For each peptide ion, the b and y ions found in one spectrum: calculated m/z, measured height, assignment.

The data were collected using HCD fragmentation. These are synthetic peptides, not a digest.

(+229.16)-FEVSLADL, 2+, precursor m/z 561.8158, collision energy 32
{"mz": 991.530, "int": 41} b7
{"mz": 876.503, "int": 38} b6
{"mz": 805.466, "int": 57} b5
{"mz": 692.382, "int": 100} b4
{"mz": 605.350, "int": 34} b3
{"mz": 506.281, "int": 24} b2
{"mz": 377.239, "int": 5} b1
{"mz": 318.166, "int": 4} y3
{"mz": 247.129, "int": 53} y2
{"mz": 132.102, "int": 32} y1

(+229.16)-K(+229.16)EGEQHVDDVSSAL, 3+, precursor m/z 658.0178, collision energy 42
{"mz": 1030.593, "int": 9} b5
{"mz": 902.535, "int": 6} b4
{"mz": 798.425, "int": 2} b10++
{"mz": 748.891, "int": 31} b9++
{"mz": 716.471, "int": 2} b2
{"mz": 691.377, "int": 14} b8++
{"mz": 633.864, "int": 8} b7++
{"mz": 587.428, "int": 3} b1
{"mz": 584.330, "int": 63} b6++
{"mz": 515.800, "int": 100} b5++
{"mz": 451.771, "int": 27} b4++
{"mz": 387.250, "int": 2} b3++
{"mz": 358.739, "int": 4} b2++
{"mz": 203.139, "int": 8} y2
{"mz": 132.102, "int": 10} y1

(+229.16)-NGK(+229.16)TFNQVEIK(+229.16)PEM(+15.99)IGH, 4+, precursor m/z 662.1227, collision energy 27
{"mz": 830.805, "int": 44} b16+++
{"mz": 811.797, "int": 19} b15+++
{"mz": 774.103, "int": 19} b14+++
{"mz": 738.914, "int": 12} b9++
{"mz": 725.091, "int": 19} b13+++
{"mz": 699.313, "int": 12} y6
{"mz": 674.393, "int": 12} b8++
{"mz": 649.726, "int": 100} b11+++
{"mz": 624.859, "int": 19} b7++
{"mz": 213.098, "int": 25} y2
{"mz": 156.077, "int": 50} y1

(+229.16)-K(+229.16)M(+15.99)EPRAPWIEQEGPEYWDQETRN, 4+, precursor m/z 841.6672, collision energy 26
{"mz": 1523.640, "int": 2} y12
{"mz": 1394.597, "int": 11} y11
{"mz": 1337.576, "int": 11} y10
{"mz": 1240.523, "int": 4} y9
{"mz": 1208.622, "int": 11} b16++
{"mz": 1127.091, "int": 22} b15++
{"mz": 1111.480, "int": 24} y8
{"mz": 1077.869, "int": 2} b22+++
{"mz": 1025.836, "int": 2} b21+++
{"mz": 1014.043, "int": 56} b13++
{"mz": 992.153, "int": 7} b20+++
{"mz": 985.532, "int": 51} b12++
{"mz": 949.139, "int": 7} b19+++
{"mz": 948.417, "int": 58} y7
{"mz": 921.011, "int": 24} b11++
{"mz": 906.453, "int": 18} b18+++
{"mz": 868.110, "int": 16} b17+++
{"mz": 863.506, "int": 2} b3
{"mz": 856.982, "int": 38} b10++
{"mz": 806.084, "int": 47} b16+++
{"mz": 792.460, "int": 24} b9++
{"mz": 762.338, "int": 71} y6
{"mz": 751.729, "int": 93} b15+++
{"mz": 735.918, "int": 7} b8++
{"mz": 708.715, "int": 7} b14+++
{"mz": 697.802, "int": 31} y11++
{"mz": 676.364, "int": 89} b13+++
{"mz": 669.291, "int": 58} y10++
{"mz": 657.357, "int": 100} b12+++
{"mz": 647.311, "int": 29} y5
{"mz": 614.343, "int": 56} b11+++
{"mz": 571.657, "int": 24} b10+++
{"mz": 556.244, "int": 9} y8++
{"mz": 528.643, "int": 7} b9+++
{"mz": 519.252, "int": 11} y4
{"mz": 474.712, "int": 11} y7++
{"mz": 432.257, "int": 9} b3++
{"mz": 390.210, "int": 18} y3
{"mz": 289.162, "int": 7} y2

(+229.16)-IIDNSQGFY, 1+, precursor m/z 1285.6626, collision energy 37
{"mz": 1104.589, "int": 3} b8
{"mz": 957.520, "int": 13} b7
{"mz": 900.499, "int": 15} b6
{"mz": 772.440, "int": 22} b5
{"mz": 685.408, "int": 36} b4
{"mz": 571.365, "int": 100} b3
{"mz": 456.338, "int": 30} b2
{"mz": 343.254, "int": 91} b1
{"mz": 329.150, "int": 2} y2
{"mz": 182.081, "int": 2} y1

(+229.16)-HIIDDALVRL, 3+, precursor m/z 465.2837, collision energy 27
{"mz": 914.531, "int": 10} y8
{"mz": 894.488, "int": 6} b6
{"mz": 823.451, "int": 6} b5
{"mz": 801.446, "int": 98} y7
{"mz": 708.424, "int": 4} b4
{"mz": 686.420, "int": 32} y6
{"mz": 631.875, "int": 1} b9++
{"mz": 593.397, "int": 7} b3
{"mz": 571.393, "int": 29} y5
{"mz": 504.290, "int": 1} b7++
{"mz": 500.355, "int": 36} y4
{"mz": 480.313, "int": 100} b2
{"mz": 457.769, "int": 3} y8++
{"mz": 447.748, "int": 20} b6++
{"mz": 412.229, "int": 58} b5++
{"mz": 387.271, "int": 31} y3
{"mz": 367.229, "int": 73} b1
{"mz": 354.716, "int": 39} b4++
{"mz": 297.202, "int": 19} b3++
{"mz": 288.203, "int": 5} y2
{"mz": 286.200, "int": 1} y5++
{"mz": 250.681, "int": 3} y4++
{"mz": 240.660, "int": 15} b2++
{"mz": 184.118, "int": 3} b1++

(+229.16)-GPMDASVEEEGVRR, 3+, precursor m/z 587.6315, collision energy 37
{"mz": 1274.577, "int": 2} b10
{"mz": 1145.535, "int": 4} b9
{"mz": 1016.492, "int": 10} b8
{"mz": 973.506, "int": 2} y8
{"mz": 887.449, "int": 10} b7
{"mz": 874.438, "int": 7} y7
{"mz": 793.888, "int": 24} b13++
{"mz": 788.381, "int": 41} b6
{"mz": 745.395, "int": 8} y6
{"mz": 737.851, "int": 11} y13++
{"mz": 701.349, "int": 26} b5
{"mz": 689.325, "int": 1} y12++
{"mz": 630.312, "int": 83} b4
{"mz": 623.805, "int": 3} y11++
{"mz": 616.353, "int": 9} y5
{"mz": 566.291, "int": 100} y10++
{"mz": 530.773, "int": 7} y9++
{"mz": 515.285, "int": 15} b3
{"mz": 487.257, "int": 4} y8++
{"mz": 437.723, "int": 11} y7++
{"mz": 430.288, "int": 1} y3
{"mz": 384.244, "int": 2} b2
{"mz": 373.201, "int": 39} y6++
{"mz": 331.220, "int": 5} y2
{"mz": 308.680, "int": 38} y5++
{"mz": 287.192, "int": 19} b1
{"mz": 244.159, "int": 52} y4++
{"mz": 215.648, "int": 1} y3++
{"mz": 175.119, "int": 64} y1
{"mz": 166.114, "int": 1} y2++

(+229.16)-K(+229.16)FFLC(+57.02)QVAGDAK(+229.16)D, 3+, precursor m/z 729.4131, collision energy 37
{"mz": 1305.667, "int": 2} y10
{"mz": 1282.738, "int": 4} b6
{"mz": 1192.583, "int": 5} y9
{"mz": 1154.680, "int": 7} b5
{"mz": 1032.552, "int": 4} y8
{"mz": 994.649, "int": 9} b4
{"mz": 904.494, "int": 20} y7
{"mz": 881.565, "int": 11} b3
{"mz": 848.468, "int": 2} b11++
{"mz": 812.950, "int": 9} b10++
{"mz": 805.425, "int": 69} y6
{"mz": 755.436, "int": 2} b9++
{"mz": 734.497, "int": 5} b2
{"mz": 734.388, "int": 50} y5
{"mz": 726.926, "int": 9} b8++
{"mz": 691.407, "int": 29} b7++
{"mz": 641.873, "int": 100} b6++
{"mz": 577.843, "int": 70} b5++
{"mz": 562.340, "int": 83} y3
{"mz": 497.828, "int": 48} b4++
{"mz": 491.303, "int": 27} y2
{"mz": 441.286, "int": 94} b3++
{"mz": 367.752, "int": 38} b2++
{"mz": 294.218, "int": 19} b1++
{"mz": 134.045, "int": 2} y1